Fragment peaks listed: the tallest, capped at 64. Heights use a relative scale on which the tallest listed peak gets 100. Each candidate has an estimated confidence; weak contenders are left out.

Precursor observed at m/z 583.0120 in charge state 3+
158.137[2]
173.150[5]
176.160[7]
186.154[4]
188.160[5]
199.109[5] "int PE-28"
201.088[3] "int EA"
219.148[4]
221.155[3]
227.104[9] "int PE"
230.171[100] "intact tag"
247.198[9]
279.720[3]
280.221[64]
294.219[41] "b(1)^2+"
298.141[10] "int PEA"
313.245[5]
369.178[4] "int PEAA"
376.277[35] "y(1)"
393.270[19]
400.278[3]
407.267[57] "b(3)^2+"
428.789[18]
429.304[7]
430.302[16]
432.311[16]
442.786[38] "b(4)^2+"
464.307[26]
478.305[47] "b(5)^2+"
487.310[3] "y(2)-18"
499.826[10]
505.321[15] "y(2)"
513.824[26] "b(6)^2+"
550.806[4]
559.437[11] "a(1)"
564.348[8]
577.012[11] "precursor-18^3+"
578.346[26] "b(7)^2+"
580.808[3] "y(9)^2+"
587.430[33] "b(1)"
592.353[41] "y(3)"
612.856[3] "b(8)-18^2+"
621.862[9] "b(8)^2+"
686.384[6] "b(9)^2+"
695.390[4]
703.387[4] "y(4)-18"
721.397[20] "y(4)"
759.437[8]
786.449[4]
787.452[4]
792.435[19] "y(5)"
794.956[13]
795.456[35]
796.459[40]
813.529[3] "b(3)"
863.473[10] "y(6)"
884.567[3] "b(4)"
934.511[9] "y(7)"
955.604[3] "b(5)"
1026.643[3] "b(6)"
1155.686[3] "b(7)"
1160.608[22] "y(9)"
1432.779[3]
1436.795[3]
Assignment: (+229.16)-K(+229.16)PEAAAESEK(+229.16) - 0.99
Mods: a TMT 6/10/11-plex tag on the N-terminus, a TMT 6/10/11-plex tag on K1 and a TMT 6/10/11-plex tag on K10; Precursor error: +0.6 ppm; Matched intensity: 64%; Bonds covered: 8 of 9; Measured neutral mass: 1746.014 Da

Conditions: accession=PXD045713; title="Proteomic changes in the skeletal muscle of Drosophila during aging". The sample was taken from Drosophila melanogaster. The sample: run type: fraction series; strain: w1118; material: thorax (skeletal muscle), male; mixed conditions: age 1 week and 8 weeks; fraction: 14. Digestion protease: trypsin. Acquisition: HCD on Orbitrap Fusion.